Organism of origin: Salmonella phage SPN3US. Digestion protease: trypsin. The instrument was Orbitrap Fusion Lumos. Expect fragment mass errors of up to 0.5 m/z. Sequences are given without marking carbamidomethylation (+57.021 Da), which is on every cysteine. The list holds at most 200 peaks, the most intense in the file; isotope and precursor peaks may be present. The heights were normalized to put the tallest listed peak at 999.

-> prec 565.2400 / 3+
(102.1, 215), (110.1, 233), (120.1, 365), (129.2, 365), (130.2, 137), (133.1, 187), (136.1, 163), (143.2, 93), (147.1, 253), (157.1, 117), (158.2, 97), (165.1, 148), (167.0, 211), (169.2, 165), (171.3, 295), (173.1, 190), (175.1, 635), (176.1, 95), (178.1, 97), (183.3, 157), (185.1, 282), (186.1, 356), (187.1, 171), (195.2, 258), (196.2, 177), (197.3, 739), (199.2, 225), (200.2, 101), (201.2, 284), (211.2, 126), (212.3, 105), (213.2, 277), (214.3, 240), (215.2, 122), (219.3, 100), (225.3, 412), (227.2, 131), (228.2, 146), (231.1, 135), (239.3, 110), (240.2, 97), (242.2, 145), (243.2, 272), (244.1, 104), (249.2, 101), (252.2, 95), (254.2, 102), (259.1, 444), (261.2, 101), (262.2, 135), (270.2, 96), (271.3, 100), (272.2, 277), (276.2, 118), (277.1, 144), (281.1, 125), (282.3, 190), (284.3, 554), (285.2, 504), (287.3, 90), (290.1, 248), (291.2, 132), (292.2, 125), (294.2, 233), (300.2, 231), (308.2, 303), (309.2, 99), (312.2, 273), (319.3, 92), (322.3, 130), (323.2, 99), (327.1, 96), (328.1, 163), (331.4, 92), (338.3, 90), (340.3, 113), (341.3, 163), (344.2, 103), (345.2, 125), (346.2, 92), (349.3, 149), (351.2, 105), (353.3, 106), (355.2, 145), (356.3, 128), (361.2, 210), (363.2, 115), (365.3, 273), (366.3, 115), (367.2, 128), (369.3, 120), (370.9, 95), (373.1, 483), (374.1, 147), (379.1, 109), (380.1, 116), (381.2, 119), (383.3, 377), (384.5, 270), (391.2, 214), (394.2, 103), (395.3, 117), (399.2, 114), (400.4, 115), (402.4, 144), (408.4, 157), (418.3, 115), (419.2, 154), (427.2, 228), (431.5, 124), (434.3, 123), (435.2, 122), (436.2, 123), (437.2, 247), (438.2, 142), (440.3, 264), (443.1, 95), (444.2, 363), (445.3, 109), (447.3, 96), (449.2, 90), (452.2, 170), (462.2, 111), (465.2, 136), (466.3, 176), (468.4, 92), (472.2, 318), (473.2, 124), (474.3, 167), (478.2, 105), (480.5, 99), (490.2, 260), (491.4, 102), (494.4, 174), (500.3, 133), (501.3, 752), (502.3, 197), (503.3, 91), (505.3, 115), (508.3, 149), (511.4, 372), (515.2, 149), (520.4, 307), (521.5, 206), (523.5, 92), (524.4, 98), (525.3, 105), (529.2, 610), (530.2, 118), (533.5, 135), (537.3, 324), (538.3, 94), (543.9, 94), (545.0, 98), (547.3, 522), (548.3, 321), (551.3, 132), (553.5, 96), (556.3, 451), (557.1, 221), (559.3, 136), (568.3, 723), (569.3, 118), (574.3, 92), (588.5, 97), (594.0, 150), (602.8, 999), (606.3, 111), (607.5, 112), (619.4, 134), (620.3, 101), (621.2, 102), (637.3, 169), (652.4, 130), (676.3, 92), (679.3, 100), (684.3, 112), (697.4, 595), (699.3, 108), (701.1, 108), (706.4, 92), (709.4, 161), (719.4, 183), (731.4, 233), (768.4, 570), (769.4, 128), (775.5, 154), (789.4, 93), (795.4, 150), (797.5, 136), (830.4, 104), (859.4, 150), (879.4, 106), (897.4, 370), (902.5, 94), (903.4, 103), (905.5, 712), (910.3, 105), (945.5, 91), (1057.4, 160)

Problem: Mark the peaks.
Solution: y1 +R = 175.1; y2 +H = 312.2; y3 +A = 383.3; y4 +Q = 511.4; y5 +G = 568.3; y6 +E = 697.4; y7 +A = 768.4; y8 +E = 897.4; y8²⁺ = 449.2; y9 +C = 1057.4; y9²⁺ = 529.2; y10²⁺ +F = 602.8; y11²⁺ +V = 652.4; y12²⁺ +N = 709.4; b2 +EM[+15.9949] = 277.1; b3 +N = 391.2; b4 +V = 490.2; b5 +F = 637.3; b2-H2O = 259.1; b3-H2O = 373.1; a1 = 102.1; H immonium = 110.1; F immonium = 120.1; b4 iso1 = 491.4; y5 iso1 = 569.3; y7 iso1 = 769.4

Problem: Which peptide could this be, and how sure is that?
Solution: EM[+15.9949]NVFCEAEGQAHR
Confidence: 0.99

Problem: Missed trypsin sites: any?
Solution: None present.

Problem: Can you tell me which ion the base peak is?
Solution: That peak, m/z 602.8, is y10²⁺: the last 10 residues (FCEAEGQAHR), charge 2+.

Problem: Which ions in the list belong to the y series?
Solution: y1, y2, y3, y4, y5, y6, y7, y8, y9, y10, y11 and y12.

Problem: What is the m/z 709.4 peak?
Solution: You are looking at y12²⁺ at m/z 709.4, which corresponds to the last 12 residues (NVFCEAEGQAHR), charge 2+.